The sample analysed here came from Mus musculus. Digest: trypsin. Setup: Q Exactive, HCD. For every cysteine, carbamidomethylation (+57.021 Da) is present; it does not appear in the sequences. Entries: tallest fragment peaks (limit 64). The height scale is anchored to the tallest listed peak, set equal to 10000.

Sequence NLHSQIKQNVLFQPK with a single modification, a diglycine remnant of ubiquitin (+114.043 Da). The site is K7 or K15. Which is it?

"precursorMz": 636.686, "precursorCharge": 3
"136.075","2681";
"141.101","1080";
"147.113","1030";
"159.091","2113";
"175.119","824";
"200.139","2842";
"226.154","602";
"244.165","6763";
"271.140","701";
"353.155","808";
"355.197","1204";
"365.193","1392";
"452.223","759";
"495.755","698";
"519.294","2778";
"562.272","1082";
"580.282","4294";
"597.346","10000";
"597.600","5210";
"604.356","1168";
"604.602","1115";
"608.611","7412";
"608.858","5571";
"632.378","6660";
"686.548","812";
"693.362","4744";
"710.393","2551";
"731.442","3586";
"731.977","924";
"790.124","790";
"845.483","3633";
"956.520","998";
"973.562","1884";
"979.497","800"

The site that agrees with y2 at 244.165, y5 at 632.378 and y6 at 731.442 is K7 and not K15. The modification resides on K7; written in full, NLHSQIK[GG]QNVLFQPK.

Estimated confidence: 0.99
Identified fragments: [(147.113, "y1"), (200.139, "a2"), (226.154, "y2-H2O"), (244.165, "y2"), (353.155, "int(HSQ)"), (355.197, "y3-NH3"), (365.193, "b3"), (452.223, "b4"), (519.294, "y4"), (562.272, "b5-H2O"), (580.282, "b5"), (632.378, "y5"), (693.362, "b6"), (731.442, "y6"), (845.483, "y7"), (956.520, "y8-NH3"), (973.562, "y8")]